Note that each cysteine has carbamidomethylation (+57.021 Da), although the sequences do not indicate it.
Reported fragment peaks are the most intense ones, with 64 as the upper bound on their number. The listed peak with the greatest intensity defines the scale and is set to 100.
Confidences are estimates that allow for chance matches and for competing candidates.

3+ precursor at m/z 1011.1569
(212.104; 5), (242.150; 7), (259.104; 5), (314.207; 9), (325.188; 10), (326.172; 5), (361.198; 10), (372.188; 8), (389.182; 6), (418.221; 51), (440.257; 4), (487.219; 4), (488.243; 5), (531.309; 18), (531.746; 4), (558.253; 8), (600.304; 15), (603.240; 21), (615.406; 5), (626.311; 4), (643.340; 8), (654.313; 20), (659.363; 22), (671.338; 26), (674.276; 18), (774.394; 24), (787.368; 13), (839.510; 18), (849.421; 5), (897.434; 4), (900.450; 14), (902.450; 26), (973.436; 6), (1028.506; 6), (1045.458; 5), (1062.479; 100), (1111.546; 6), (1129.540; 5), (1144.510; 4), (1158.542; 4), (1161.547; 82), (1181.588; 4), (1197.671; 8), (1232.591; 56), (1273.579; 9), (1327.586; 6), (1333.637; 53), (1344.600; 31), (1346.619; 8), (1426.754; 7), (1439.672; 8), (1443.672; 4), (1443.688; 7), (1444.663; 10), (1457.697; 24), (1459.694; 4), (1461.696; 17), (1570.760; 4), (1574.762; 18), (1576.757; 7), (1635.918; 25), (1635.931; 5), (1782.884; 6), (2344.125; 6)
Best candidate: ISGNLDAPEGGFDAILQTAVCQDQIGWR 0.99
Mods: only the fixed ones
Chemical formula: C131H203N37O44S
Matched intensity: 76%
From protein: Integrin beta-4 isoform X1 (itgb4, A0AC58G6C8)
Neutral mass: 3030.449 Da
Residues the ladder does not order: S2-N4, L5-D6, P8-E9, G10-F12, W27-R28
What each peak is:
(212.104; 5) [unknown], (242.150; 7) [int LQ], (259.104; 5) [int SGN], (314.207; 9) [unknown], (325.188; 10) [unknown], (326.172; 5) [unknown], (361.198; 10) [y2], (372.188; 8) [b4], (389.182; 6) [unknown], (418.221; 51) [y3], (440.257; 4) [unknown], (487.219; 4) [unknown], (488.243; 5) [unknown], (531.309; 18) [y4], (531.746; 4) [y8++], (558.253; 8) [unknown], (600.304; 15) [b6], (603.240; 21) [int PEGGFD], (615.406; 5) [unknown], (626.311; 4) [unknown], (643.340; 8) [a7], (654.313; 20) [b7-NH3], (659.363; 22) [y5], (671.338; 26) [b7], (674.276; 18) [unknown], (774.394; 24) [y6], (787.368; 13) [unknown], (839.510; 18) [unknown], (849.421; 5) [unknown], (897.434; 4) [b9], (900.450; 14) [unknown], (902.450; 26) [y7], (973.436; 6) [unknown], (1028.506; 6) [unknown], (1045.458; 5) [y8-NH3], (1062.479; 100) [y8], (1111.546; 6) [unknown], (1129.540; 5) [unknown], (1144.510; 4) [y9-NH3], (1158.542; 4) [b12], (1161.547; 82) [y9], (1181.588; 4) [unknown], (1197.671; 8) [unknown], (1232.591; 56) [y10], (1273.579; 9) [b13], (1327.586; 6) [b14-NH3], (1333.637; 53) [y11], (1344.600; 31) [b14], (1346.619; 8) [unknown], (1426.754; 7) [unknown], (1439.672; 8) [b15-H2O], (1443.672; 4) [y12-H2O], (1443.688; 7) [unknown], (1444.663; 10) [y12-NH3], (1457.697; 24) [b15], (1459.694; 4) [y27++], (1461.696; 17) [y12], (1570.760; 4) [b16], (1574.762; 18) [y13], (1576.757; 7) [unknown], (1635.918; 25) [unknown], (1635.931; 5) [unknown], (1782.884; 6) [b18-NH3], (2344.125; 6) [y21-NH3]

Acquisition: The sample material stems from Danio rerio. Sample details: material: regenerating mandible tissue. Proteolysis was carried out with trypsin. Mass spectrometer: Q Exactive HF. The software merged each recognised isotope cluster into one peak at charge 1.